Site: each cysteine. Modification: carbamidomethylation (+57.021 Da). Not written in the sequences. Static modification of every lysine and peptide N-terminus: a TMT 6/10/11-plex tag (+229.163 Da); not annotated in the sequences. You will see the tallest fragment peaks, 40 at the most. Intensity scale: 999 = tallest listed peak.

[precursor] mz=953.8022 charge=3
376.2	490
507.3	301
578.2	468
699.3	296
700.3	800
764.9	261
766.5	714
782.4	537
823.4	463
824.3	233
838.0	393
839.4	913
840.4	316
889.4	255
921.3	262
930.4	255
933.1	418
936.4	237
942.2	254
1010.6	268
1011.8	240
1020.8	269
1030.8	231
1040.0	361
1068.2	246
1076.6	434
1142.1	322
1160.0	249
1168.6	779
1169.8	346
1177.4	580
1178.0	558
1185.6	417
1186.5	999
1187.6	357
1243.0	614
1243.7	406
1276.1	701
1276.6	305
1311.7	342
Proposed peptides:
1. NGQAVGTNTIGSSEACMLGGM(ox)AMK | 0.55
2. NGQAVGTNTIGSSEACM(ox)LGGMAMK | 0.35
The site of the modification is ambiguous.
Observed mass: 2858.385 Da
Peak assignments, taking the likeliest candidate: {"376.2": "y1", "507.3": "y2", "578.2": "y3", "699.3": "b5", "782.4": "y5", "838.0": "y14^2", "839.4": "y6", "840.4": "y6 isotope", "889.4": "b16^2", "936.4": "y16-H2O^2 or y16-NH3^2", "1030.8": "b19-H2O^2", "1040.0": "b19^2", "1068.2": "b20^2", "1177.4": "b22^2", "1185.6": "b10", "1243.0": "b23^2", "1243.7": "y9"}

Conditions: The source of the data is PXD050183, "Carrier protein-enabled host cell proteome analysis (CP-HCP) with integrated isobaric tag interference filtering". Species of origin: Escherichia coli. Conditions of this sample: strain: DH5-alpha; material: cell lysate digest; medium: LB broth. Proteolytic enzyme: trypsin. Instrument: Orbitrap Fusion; fragmentation: CID. Fragment tolerance: 0.5 m/z.